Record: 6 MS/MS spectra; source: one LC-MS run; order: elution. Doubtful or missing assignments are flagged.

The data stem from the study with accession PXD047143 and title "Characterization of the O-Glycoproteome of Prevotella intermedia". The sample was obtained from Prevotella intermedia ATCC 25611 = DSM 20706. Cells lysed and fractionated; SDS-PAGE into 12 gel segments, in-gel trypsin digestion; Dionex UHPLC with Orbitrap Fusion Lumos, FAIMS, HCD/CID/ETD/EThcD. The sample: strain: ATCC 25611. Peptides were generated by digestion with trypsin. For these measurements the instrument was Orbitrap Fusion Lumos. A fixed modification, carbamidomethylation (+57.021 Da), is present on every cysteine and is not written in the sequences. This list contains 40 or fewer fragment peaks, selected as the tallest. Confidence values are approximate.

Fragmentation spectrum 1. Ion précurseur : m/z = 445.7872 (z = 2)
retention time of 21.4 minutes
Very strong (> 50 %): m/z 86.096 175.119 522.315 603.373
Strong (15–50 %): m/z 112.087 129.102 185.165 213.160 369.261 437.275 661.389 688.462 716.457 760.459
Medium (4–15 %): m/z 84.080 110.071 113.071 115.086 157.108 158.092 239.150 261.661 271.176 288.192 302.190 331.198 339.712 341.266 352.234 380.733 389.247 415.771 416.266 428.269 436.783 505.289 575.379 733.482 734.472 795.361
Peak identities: 175.119 = y1 +R; 522.315 = y4 +PHI; 261.661 = y4++; 339.712 = y5++ +R; 389.247 = y6++ +V; 213.160 = b2 +LV; 369.261 = b3 +R; 603.373 = b5 +PH; 302.190 = b5++; 716.457 = b6 +I; 157.108 = y1-H2O; 158.092 = y1-NH3; 271.176 = y2-NH3; 505.289 = y4-NH3; 661.389 = y5-NH3; 331.198 = y5-NH3++; 760.459 = y6-NH3; 380.733 = y6-NH3++; 352.234 = b3-NH3; 185.165 = a2; 341.266 = a3; 575.379 = a5; 688.462 = a6; 436.783 = parent-H2O++; 437.275 = parent-NH3++; 86.096 = immonium L/I; 110.071 = immonium H; 112.087 = immonium R-NH3
Ranked matches:
- LVRPHIR (99%)

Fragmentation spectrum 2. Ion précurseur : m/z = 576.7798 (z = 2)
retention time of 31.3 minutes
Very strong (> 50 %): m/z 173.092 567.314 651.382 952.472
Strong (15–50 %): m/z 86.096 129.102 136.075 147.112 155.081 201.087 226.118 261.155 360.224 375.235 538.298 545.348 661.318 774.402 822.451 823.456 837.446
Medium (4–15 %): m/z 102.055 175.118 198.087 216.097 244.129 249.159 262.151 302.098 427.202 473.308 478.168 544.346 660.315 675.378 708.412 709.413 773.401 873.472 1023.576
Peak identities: 175.118 = y1 +R; 262.151 = y2 +S; 375.235 = y3 +I; 538.298 = y4 +Y; 651.382 = y5 +L; 837.446 = y7 +GE; 952.472 = y8 +D; 201.087 = b2 +AE; 173.092 = a2; 302.098 = internal-EDG; 86.096 = immonium L/I; 102.055 = immonium E; 136.075 = immonium Y
Ranked matches:
- AEDGELYISR (99%)

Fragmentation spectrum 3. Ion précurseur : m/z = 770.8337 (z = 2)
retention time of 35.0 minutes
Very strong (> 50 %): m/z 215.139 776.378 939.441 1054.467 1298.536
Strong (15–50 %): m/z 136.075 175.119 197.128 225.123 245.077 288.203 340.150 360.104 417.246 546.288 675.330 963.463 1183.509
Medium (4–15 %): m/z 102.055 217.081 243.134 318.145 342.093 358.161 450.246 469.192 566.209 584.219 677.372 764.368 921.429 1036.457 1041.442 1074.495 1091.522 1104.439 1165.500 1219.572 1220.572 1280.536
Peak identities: 175.119 = y1 +R; 288.203 = y2 +I; 417.246 = y3 +E; 546.288 = y4 +E; 675.330 = y5 +E; 776.378 = y6 +T; 939.441 = y7 +Y; 1054.467 = y8 +D; 1183.509 = y9 +E; 1298.536 = y10 +D; 243.134 = b2 +EL; 358.161 = b3 +D; 921.429 = y7-H2O; 1036.457 = y8-H2O; 1165.500 = y9-H2O; 1280.536 = y10-H2O; 225.123 = b2-H2O; 340.150 = b3-H2O; 469.192 = b4-H2O; 584.219 = b5-H2O; 102.055 = a1; 215.139 = a2; 217.081 = internal-DE-CO; 245.077 = internal-DE; 342.093 = internal-DED-H2O; 360.104 = internal-DED; 136.075 = immonium Y
Ranked matches:
- ELDEDYTEEEIR (99%)
Apparently also in the isolation window: ASYGAQGNDNIGAFR, charge 2, m/z 770.86; its peaks: 450.246 = y4; 677.372 = y6; 963.463 = y9; 1091.522 = y10; 1219.572 = y12

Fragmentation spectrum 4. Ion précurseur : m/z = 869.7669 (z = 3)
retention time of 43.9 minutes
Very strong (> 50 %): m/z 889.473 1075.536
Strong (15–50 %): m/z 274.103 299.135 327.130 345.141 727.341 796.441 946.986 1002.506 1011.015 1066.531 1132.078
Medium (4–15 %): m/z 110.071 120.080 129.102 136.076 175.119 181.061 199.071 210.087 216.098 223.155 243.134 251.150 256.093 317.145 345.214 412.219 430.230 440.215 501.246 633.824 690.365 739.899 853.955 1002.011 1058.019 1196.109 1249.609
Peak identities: 175.119 = y1 +R; 501.246 = y3 +YY; 727.341 = y5 +PE; 633.824 = y9++; 690.365 = y10++ +L; 739.899 = y11++ +V; 796.441 = y12++ +L; 853.955 = y13++ +D; 889.473 = y14++ +A; 946.986 = y15++ +D; 1011.015 = y16++ +Q; 1075.536 = y17++ +E; 1132.078 = y18++ +I; 1196.109 = y20++ +GA; 274.103 = b3 +ESG; 345.141 = b4 +A; 1249.609 = y9-NH3; 1002.011 = y16-H2O++; 1066.531 = y17-H2O++; 199.071 = b2-H2O; 256.093 = b3-H2O; 327.130 = b4-H2O; 440.215 = b5-H2O; 317.145 = a4; 216.098 = internal-SGA; 243.134 = internal-IE; 110.071 = immonium H; 120.080 = immonium F; 136.076 = immonium Y
Ranked matches:
- ESGAIEQDADLVLFVHRPEYYR (99%)

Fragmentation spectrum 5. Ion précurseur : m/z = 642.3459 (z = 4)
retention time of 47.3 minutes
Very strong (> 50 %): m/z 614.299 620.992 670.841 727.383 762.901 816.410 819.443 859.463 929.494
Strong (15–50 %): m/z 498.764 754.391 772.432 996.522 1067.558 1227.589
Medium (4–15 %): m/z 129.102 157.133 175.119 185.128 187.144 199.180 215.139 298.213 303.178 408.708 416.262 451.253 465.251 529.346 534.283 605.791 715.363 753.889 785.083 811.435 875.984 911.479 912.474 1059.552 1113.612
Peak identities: 175.119 = y1 +R; 303.178 = y2 +Q; 416.262 = y3 +L; 529.346 = y4 +I; 772.432 = y6 +NE; 859.463 = y7 +S; 996.522 = y8 +H; 498.764 = y8++; 1067.558 = y9 +A; 534.283 = y9++; 1227.589 = y10 +C; 614.299 = y10++; 670.841 = y11++ +L; 727.383 = y12++ +L; 762.901 = y13++ +A; 819.443 = y14++ +L; 875.984 = y15++ +L; 215.139 = b2 +LT; 816.410 = b7; 408.708 = b7++; 929.494 = b8 +L; 465.251 = b8++; 1113.612 = b10 +LA; 605.791 = y10-NH3++; 753.889 = y13-H2O++; 754.391 = y13-NH3++; 911.479 = b8-H2O; 912.474 = b8-NH3; 187.144 = a2; 157.133 = internal-LA-CO; 185.128 = internal-LA; 298.213 = internal-LLA
Ranked matches:
- LTTKENELLALLCAHSNEILQR (99%)

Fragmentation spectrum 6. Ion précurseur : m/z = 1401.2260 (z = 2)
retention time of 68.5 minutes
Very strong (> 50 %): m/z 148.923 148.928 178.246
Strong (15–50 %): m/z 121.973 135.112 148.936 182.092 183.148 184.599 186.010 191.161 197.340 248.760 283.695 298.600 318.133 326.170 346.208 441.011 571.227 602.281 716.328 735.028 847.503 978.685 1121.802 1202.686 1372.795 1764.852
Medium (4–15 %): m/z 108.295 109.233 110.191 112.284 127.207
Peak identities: 346.208 = y3 +AQK; 847.503 = y7; 1202.686 = y11; 1372.795 = y13 +GI
Ranked matches:
- VNPIDFENSEGNLGIANAVLQFLAQK (60%)